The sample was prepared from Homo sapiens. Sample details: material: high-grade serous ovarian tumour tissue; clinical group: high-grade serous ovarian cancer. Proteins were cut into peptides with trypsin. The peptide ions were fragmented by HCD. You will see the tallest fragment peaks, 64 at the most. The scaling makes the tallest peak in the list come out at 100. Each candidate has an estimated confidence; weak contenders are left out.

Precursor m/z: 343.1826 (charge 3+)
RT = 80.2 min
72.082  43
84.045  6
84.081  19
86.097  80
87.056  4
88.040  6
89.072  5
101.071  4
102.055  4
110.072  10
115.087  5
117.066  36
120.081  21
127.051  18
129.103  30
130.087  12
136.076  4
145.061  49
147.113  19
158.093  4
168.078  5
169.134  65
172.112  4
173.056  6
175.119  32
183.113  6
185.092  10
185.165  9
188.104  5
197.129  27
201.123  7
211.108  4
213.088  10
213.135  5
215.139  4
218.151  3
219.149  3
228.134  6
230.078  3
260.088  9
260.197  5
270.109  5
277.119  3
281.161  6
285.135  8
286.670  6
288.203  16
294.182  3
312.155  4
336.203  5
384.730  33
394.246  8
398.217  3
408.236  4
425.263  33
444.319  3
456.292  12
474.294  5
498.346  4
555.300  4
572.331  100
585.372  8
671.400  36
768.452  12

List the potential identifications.
SGDPVFHIR [0.99]

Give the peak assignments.
y1 = 175.119; y2 = 288.203; y3 = 425.263; y3²⁺ = 213.135; y4 = 572.331; y4²⁺ = 286.670; y5 = 671.400; y5²⁺ = 336.203; y6 = 768.452; y6²⁺ = 384.730; b2 = 145.061; b3 = 260.088; y1-NH3 = 158.093; y3-NH3 = 408.236; y4-NH3 = 555.300; b2-H2O = 127.051; a2 = 117.066; internal PV-CO = 169.134; internal GD = 173.056; internal DP-CO = 185.092; internal PV = 197.129; internal DP = 213.088; internal GDP = 270.109; internal FH = 285.135; internal DPV = 312.155; internal FHI = 398.217; V immonium = 72.082; L/I immonium = 86.097; D immonium = 88.040; H immonium = 110.072; F immonium = 120.081

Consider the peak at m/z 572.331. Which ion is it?
Identity of m/z 572.331: y4 - the last 4 residues (FHIR), charge 1+.